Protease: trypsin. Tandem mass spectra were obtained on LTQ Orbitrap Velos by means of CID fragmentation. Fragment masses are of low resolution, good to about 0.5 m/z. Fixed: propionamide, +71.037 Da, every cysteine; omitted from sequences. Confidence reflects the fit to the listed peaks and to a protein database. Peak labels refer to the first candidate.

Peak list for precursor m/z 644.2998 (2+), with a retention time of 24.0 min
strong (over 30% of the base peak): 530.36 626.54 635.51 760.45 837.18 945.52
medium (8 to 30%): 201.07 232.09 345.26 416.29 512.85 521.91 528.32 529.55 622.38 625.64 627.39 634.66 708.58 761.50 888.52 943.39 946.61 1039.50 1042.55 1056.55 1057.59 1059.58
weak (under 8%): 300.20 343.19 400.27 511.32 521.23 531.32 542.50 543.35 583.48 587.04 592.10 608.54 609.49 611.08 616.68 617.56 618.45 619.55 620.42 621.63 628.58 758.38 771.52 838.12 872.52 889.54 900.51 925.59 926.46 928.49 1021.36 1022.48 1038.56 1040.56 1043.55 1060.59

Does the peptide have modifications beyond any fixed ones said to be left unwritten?
No reportable modification.

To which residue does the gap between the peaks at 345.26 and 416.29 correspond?
A gap of 71.03 fits alanine (A), residue mass 71.04.

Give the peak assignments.
232.09 y2, 345.26 y3, 416.29 y4, 530.36 y5, 760.45 y7, 888.52 y8, 945.52 y9, 1059.58 y10, 587.04 y11++, 343.19 b3, 400.27 b4, 528.32 b5, 758.38 b7, 872.52 b8, 943.39 b9, 1056.55 b10, 928.49 y9-NH3, 1042.55 y10-NH3, 511.32 b5-NH3, 926.46 b9-NH3, 1038.56 b10-H2O, 1039.50 b10-NH3, 201.07 a2, 635.51 parent-H2O++, 531.32 y5 M+1, 761.50 y7 M+1, 889.54 y8 M+1, 946.61 y9 M+1, 1040.56 b10-NH3 M+1, 1043.55 y10-NH3 M+1, 1057.59 b10 M+1, 1060.59 y10 M+1

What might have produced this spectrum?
{"DINGQDDNAIGR": 0.99}

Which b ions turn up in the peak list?
b3, b4, b5, b7, b8, b9 and b10.

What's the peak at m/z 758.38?
The identity of the m/z 758.38 peak is b7: the first 7 residues (DINGQDD), charge 1+.

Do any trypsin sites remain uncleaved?
No site was missed.